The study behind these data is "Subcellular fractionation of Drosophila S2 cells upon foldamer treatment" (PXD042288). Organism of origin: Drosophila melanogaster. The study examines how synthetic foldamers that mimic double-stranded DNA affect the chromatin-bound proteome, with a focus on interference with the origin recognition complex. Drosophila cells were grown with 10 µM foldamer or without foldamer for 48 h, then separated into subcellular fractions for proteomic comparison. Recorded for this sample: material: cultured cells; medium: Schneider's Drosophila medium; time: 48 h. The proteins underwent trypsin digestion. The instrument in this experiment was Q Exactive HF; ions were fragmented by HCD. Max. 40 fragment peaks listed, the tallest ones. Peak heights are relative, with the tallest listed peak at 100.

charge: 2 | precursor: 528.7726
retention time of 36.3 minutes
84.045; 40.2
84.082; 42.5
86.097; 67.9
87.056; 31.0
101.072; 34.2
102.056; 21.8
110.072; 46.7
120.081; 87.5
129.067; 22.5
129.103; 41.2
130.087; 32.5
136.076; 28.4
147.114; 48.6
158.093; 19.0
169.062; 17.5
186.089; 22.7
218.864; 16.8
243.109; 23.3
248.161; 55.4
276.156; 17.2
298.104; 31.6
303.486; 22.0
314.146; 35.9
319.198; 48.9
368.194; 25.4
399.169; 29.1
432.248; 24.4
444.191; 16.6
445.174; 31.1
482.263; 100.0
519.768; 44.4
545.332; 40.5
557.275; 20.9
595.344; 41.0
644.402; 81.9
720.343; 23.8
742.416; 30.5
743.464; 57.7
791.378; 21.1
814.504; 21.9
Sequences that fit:
1. QGEFIYATK	confident, 99%
PTMs: none
Calculated mass: 1055.5288 Da
Precursor error: +1.8 ppm
Cleavages seen: 7 of 8
Neutral mass: 1055.531 Da
Assigned peaks: 84.045 is immonium E-H2O | 84.082 is immonium K-NH3 | 86.097 is immonium L/I | 101.072 is a1 | 102.056 is immonium E | 120.081 is immonium F | 129.103 is y1-H2O | 130.087 is y1-NH3 | 136.076 is immonium Y | 147.114 is y1 | 158.093 is a2 | 169.062 is b2-NH3 | 186.089 is b2 | 248.161 is y2 | 298.104 is b3-NH3 | 319.198 is y3 | 444.191 is b4-H2O | 445.174 is b4-NH3 | 482.263 is y4 | 519.768 is precursor-H2O++ | 557.275 is b5-H2O | 595.344 is y5 | 720.343 is b6-H2O | 742.416 is y6 | 791.378 is b7-H2O